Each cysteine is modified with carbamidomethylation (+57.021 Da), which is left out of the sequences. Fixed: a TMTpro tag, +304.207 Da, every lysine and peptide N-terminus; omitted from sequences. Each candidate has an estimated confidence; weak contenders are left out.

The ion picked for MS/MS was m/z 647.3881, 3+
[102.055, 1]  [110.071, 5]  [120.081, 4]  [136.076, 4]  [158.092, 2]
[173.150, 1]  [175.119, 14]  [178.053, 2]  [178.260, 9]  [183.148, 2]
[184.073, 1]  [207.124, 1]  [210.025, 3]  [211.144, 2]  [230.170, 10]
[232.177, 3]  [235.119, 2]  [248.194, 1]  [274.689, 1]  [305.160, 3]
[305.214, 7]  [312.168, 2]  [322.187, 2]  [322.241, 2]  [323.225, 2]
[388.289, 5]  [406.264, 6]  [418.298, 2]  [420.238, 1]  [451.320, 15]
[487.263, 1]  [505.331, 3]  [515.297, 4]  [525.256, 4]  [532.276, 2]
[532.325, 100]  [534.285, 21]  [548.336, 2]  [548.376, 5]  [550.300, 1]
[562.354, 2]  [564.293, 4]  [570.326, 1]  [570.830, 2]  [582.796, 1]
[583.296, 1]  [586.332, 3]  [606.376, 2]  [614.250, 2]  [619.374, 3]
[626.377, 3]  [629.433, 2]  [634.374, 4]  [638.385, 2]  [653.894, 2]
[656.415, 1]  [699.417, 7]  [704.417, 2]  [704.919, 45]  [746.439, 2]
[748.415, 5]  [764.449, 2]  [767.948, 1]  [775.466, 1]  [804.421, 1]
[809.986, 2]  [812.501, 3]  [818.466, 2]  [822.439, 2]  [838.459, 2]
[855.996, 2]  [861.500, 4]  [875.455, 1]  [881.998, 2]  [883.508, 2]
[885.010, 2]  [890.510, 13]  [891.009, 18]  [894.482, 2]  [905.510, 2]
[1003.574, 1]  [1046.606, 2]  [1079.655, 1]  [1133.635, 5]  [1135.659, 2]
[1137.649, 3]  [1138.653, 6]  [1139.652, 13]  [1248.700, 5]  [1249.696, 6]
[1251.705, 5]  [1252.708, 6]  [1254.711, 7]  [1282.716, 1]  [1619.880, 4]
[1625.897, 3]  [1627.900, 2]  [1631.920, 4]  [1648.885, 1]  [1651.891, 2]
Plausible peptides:
1) TVENIKDPLFR, 99%
Formula: C76[13C]14H148N18[15N]4O24 | Share of listed intensity explained: 44% | Backbone bonds with an ion: 8 of 10 | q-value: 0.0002 | From protein: Cytoplasmic dynein 1 heavy chain 1 (Dync1h1, Q9JHU4)
Peak labels: 532.325 [y4], 704.919 [b7(2+)], 175.119 [y1], 305.214 [cleaved tag], 406.264 [b1], 748.415 [b4], 634.374 [b3], 515.297 [y4-17], 861.500 [b5], 120.081 [immonium F], 305.160 [y2-17], 505.331 [b2], 653.894 [y8(2+)], 183.148 [internal PL-28], 158.092 [y1-17], 809.986 [b9(2+)], 322.187 [y2], 548.336 [internal KD], 211.144 [internal PL], 606.376 [a3], 775.466 [internal NIKD], 102.055 [immonium E], 1079.655 [y6], 767.948 [y10(2+)]

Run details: This sample is of Mus musculus origin. Proteins were digested with trypsin. MS instrument: Orbitrap Fusion Lumos | fragmentation: HCD.